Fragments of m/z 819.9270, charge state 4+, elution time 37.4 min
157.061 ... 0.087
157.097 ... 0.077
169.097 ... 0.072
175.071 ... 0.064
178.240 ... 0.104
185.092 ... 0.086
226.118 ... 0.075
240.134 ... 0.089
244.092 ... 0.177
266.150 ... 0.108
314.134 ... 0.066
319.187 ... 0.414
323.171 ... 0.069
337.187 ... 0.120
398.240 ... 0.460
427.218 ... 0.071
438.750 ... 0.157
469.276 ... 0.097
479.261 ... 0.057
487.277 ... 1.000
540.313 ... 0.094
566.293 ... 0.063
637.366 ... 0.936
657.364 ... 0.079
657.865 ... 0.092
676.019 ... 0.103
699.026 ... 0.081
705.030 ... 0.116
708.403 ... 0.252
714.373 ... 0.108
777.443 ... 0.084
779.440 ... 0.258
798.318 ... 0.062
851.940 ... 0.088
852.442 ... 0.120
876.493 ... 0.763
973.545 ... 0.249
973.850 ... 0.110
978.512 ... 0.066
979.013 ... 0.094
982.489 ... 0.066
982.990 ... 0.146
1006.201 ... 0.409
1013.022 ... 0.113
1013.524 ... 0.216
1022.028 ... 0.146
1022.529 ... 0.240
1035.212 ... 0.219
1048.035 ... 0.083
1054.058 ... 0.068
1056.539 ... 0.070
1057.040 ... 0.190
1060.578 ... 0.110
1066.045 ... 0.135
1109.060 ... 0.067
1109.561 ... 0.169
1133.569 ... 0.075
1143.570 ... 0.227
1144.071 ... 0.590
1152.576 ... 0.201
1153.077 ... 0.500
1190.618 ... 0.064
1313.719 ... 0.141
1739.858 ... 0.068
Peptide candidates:
#1 SSSPSEILQELGKGSTHPQPGVSPPAAPAAPGPK (0.90)
Mods: none
Formula: C143H230N40O48
Calculated monoisotopic mass: 3275.6786 Da
Precursor mass error: +0.1 ppm
Intensity explained: 72%
Cleavages seen: 11 of 33
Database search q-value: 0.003
Protein match: Glutaminase kidney isoform, mitochondrial (GLS, O94925)
Taxon: Homo sapiens
Termini: one end was not made by the enzyme
Order not fixed by the main ion series: S3-Q19, P20-V22, P31-K34
Fragment matches: b2-H2O = 157.061, internal-GV = 157.097, internal-PA = 169.097, b2 = 175.071, internal-SP = 185.092, internal-PQ = 226.118, internal-PAA = 240.134, b3-H2O = 244.092, internal-PPA = 266.150, internal-PSE = 314.134, y7++ = 319.187, internal-PQP = 323.171, internal-PPAA = 337.187, y4 = 398.240, internal-PSEI = 427.218, y10++ = 438.750, y5 = 469.276, internal-PQPGV = 479.261, y11++ = 487.277, y6 = 540.313, internal-PQPGVS = 566.293, y7 = 637.366, y15++ = 657.364, y15++ iso1 = 657.865, y8 = 708.403, y9 = 779.440, y10 = 876.493, y11 = 973.545, b19++ = 982.489, b19++ iso1 = 982.990, y12 = 1060.578, b22++ = 1109.060, b22++ iso1 = 1109.561, b23-H2O++ = 1143.570, b23-NH3++ = 1144.071, b23++ = 1152.576, b23++ iso1 = 1153.077, y15 = 1313.719

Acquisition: Organism: Homo sapiens. The protein sample was treated with trypsin for digestion. Instrument used: Orbitrap Fusion Lumos. Fragmentation used: HCD.